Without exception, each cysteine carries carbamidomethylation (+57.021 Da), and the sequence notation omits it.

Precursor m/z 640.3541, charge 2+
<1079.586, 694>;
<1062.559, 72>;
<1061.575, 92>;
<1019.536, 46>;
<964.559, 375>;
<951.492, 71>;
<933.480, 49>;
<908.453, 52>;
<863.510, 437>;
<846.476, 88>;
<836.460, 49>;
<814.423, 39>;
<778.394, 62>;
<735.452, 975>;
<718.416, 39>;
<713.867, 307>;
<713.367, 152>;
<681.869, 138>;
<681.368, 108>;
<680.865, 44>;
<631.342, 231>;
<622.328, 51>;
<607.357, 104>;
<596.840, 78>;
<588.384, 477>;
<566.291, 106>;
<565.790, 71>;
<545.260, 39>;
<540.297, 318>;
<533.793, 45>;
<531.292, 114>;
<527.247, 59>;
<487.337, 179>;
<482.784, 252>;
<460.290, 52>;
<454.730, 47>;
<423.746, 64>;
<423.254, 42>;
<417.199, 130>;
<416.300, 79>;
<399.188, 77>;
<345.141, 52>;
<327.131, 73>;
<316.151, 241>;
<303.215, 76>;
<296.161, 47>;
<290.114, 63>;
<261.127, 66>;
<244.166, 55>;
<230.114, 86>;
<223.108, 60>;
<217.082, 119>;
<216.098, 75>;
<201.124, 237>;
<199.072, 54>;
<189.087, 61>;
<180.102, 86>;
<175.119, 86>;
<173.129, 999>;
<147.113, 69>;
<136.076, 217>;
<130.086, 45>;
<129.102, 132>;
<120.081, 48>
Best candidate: SLDTQFTALRK [confident]
Formula: C56H94N16O18 | Precursor error: +0.3 ppm | Matched intensity: 72% | Neutral mass: 1278.694 Da
Labelled peaks: {"120.081": "imm F", "129.102": "y1-H2O", "130.086": "y1-NH3", "147.113": "y1", "173.129": "a2", "189.087": "int DT-CO", "199.072": "int DT-H2O", "201.124": "b2", "217.082": "int DT", "230.114": "int TQ", "303.215": "y2", "316.151": "b3", "327.131": "int DTQ-H2O", "345.141": "int DTQ", "399.188": "b4-H2O", "416.300": "y3", "417.199": "b4", "423.254": "y7-H2O 2+", "423.746": "y7-NH3 2+", "482.784": "y8 2+", "487.337": "y4", "527.247": "b5-H2O", "531.292": "y9-H2O 2+", "540.297": "y9 2+", "545.260": "b5", "588.384": "y5", "596.840": "y10 2+", "735.452": "y6", "863.510": "y7", "964.559": "y8", "1061.575": "y9-H2O", "1062.559": "y9-NH3", "1079.586": "y9"}

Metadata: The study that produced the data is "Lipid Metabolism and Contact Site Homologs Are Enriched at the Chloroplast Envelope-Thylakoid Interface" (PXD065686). The specimen is from Lathyrus oleraceus. Experimental condition: material: chloroplast membrane fraction; extract: sucrose gradient membrane fraction, in-gel tryptic digest. Proteins were digested with trypsin. Instrument = Orbitrap Eclipse.